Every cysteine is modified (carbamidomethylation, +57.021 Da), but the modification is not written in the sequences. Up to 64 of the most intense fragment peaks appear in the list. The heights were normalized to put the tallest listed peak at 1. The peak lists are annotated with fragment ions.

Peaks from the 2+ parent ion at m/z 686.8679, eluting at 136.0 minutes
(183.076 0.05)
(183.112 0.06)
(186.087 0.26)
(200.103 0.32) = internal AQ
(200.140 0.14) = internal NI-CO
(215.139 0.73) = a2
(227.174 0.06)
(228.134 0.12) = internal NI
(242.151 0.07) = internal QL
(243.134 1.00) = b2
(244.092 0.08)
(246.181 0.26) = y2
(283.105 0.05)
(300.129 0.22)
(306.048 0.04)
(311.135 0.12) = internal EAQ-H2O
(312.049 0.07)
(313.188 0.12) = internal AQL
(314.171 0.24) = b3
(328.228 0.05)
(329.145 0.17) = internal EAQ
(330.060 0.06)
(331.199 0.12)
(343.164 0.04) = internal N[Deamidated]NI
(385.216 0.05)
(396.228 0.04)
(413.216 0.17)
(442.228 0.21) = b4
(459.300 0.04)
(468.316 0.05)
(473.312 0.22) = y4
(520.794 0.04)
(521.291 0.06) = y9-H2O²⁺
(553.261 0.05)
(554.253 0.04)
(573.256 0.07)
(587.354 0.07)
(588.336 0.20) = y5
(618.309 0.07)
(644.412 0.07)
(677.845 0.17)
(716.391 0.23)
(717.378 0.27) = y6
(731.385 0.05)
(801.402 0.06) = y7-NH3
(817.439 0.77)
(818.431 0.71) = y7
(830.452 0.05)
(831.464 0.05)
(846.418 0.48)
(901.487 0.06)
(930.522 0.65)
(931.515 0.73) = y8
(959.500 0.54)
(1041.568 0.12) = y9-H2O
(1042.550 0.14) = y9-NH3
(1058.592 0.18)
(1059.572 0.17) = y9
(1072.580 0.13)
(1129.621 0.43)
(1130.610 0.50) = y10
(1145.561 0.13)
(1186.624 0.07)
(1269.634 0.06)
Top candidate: LEAQLTEN[Deamidated]NIVK (confidence 90%); or LEAQLTENN[Deamidated]IVK (confidence 5%)
Precursor mass error: -2.4 ppm
Cleavages seen: 8 of 11
Protein's organism: Homo sapiens
Residues the ladder does not order: L1-E2, N9-I10, V11-K12

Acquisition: The sample is from Homo sapiens. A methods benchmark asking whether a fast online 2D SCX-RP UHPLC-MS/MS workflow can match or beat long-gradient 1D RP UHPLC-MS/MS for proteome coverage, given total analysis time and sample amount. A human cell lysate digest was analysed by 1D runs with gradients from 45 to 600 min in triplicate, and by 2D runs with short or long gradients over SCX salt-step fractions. The sample: material: cell lysate tryptic digest; method: 1D RP UHPLC-MS/MS, 600 min gradient. The proteins were cleaved with trypsin. Fragment ions were generated by HCD.